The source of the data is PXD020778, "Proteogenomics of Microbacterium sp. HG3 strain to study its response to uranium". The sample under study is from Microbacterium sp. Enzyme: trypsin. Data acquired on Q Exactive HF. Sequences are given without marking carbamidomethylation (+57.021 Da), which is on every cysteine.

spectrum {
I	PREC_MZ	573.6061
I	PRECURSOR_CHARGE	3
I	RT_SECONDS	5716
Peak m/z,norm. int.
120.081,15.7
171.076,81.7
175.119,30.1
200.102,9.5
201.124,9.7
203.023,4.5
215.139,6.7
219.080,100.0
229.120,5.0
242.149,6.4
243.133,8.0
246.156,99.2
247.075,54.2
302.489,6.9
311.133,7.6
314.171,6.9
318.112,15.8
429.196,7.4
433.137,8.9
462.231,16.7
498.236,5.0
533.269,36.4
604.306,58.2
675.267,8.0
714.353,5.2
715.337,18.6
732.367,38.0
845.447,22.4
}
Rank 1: DMADLEAQLQAATDAR
Probability correct: 99%
Elemental formula: C69H115N21O28S
Error: +1.4 ppm
Share of listed intensity explained: 82%
Backbone bonds with an ion: 11 of 15
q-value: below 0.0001
Order not fixed by the main ion series: D1-M2, L5-E6, A7-Q8, T13-D14
Explained peaks: 175.119 = y1+; 200.102 = internal AQ; 201.124 = internal DL-CO; 215.139 = internal LE-CO; 219.080 = a2+; 229.120 = internal DL; 242.149 = internal QL; 243.133 = internal LE; 246.156 = y2+; 247.075 = b2+; 314.171 = internal LEA; 318.112 = b3+; 429.196 = internal ADLE; 433.137 = b4+; 462.231 = y4+; 533.269 = y5+; 604.306 = y6+; 675.267 = b6+; 714.353 = y7-H2O+; 715.337 = y7-NH3+; 732.367 = y7+; 845.447 = y8+